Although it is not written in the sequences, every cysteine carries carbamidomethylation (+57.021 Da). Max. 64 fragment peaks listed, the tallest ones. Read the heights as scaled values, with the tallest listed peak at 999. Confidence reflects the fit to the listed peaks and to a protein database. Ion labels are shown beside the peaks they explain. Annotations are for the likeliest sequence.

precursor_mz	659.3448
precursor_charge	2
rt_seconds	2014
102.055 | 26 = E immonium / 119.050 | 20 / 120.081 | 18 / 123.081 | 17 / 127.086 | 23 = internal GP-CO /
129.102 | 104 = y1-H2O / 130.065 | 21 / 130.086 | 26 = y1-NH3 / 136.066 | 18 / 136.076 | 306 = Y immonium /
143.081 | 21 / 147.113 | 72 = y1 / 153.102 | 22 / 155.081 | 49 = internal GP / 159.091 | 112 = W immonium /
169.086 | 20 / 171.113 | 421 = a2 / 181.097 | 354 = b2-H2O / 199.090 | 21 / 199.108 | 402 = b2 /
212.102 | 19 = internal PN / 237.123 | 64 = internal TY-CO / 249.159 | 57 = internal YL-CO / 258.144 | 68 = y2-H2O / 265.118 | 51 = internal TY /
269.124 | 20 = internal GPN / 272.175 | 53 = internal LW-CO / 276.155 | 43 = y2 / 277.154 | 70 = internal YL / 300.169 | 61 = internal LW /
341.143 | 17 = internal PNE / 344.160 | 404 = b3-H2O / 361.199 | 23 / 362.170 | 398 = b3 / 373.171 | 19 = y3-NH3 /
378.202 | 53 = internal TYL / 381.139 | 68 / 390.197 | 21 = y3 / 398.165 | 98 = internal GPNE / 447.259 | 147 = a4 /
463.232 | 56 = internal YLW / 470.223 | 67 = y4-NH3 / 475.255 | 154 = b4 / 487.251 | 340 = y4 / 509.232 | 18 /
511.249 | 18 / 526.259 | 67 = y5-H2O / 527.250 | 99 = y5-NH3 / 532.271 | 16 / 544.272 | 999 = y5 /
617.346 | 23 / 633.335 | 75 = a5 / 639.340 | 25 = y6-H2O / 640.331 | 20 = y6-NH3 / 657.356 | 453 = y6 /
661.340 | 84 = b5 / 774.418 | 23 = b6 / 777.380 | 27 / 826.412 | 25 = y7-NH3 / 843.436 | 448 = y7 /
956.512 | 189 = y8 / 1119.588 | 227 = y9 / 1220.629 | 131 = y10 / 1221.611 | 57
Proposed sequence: PTYLWIGPNEK
Match confidence: 0.99
Modified residues: none
Precursor mass error: -1.1 ppm
Bonds covered: 10 of 10
Protein: Zona pellucida-binding protein 2 (ZPBP2, Q6X784)
Organism: Homo sapiens
Observed mass: 1316.675 Da

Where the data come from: Species sampled: Homo sapiens. Experimental condition: material: ejaculated spermatozoa. For these spectra the fragmentation method was HCD.